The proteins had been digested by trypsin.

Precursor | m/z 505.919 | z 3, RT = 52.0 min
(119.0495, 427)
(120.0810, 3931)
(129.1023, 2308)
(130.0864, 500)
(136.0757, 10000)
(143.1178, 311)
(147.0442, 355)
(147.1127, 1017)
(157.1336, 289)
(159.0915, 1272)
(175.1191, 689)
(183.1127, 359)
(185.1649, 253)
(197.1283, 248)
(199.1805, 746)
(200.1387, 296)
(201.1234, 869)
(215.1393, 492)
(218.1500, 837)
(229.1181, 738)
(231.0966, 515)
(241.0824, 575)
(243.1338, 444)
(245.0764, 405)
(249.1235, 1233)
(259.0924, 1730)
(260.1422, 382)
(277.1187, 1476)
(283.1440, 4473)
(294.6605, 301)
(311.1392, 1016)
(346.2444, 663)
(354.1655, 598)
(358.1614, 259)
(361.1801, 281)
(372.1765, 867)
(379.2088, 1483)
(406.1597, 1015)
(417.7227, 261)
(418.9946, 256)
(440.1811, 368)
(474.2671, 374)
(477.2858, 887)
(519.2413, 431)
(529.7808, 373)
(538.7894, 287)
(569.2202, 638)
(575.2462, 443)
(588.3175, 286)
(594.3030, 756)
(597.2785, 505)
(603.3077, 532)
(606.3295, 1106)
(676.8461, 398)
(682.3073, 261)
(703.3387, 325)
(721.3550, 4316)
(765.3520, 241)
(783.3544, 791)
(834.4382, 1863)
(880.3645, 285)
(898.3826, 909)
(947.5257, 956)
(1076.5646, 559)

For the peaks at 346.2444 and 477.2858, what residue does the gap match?
That is a gap of 131.0414, so it matches methionine (M) (residue mass 131.0405).

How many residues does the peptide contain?
It contains 12 residues.

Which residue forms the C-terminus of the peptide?
Lysine, K.

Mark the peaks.
147.1127: y1
218.1500: y2
346.2444: y3
477.2858: y4
606.3295: y5
721.3550: y6
361.1801: y6 2+
834.4382: y7
417.7227: y7 2+
947.5257: y8
474.2671: y8 2+
1076.5646: y9
538.7894: y9 2+
603.3077: y10 2+
676.8461: y11 2+
311.1392: b2
440.1811: b3
569.2202: b4
682.3073: b5
129.1023: y1-H2O
130.0864: y1-NH3
200.1387: y2-H2O
201.1234: y2-NH3
588.3175: y5-H2O
294.6605: y5-H2O 2+
703.3387: y6-H2O
529.7808: y9-H2O 2+
594.3030: y10-H2O 2+
283.1440: a2
215.1393: int EL-CO
229.1181: int ID
231.0966: int EE-CO
241.0824: int EE-H2O
243.1338: int EL
245.0764: int DE
249.1235: int FE-CO
259.0924: int EE
260.1422: int MK
277.1187: int FE
354.1655: int EEL-H2O
358.1614: int IDE
372.1765: int EEL
406.1597: int FEE
519.2413: int FEEL
120.0810: immonium F
136.0757: immonium Y

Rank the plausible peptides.
YFEELIDEMKAK [very high, 99%]

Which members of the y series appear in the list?
y1, y2, y3, y4, y5, y6, y7, y8, y9, y10 and y11.

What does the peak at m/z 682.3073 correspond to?
m/z 682.3073: b5, the first 5 residues (YFEEL), charge 1+.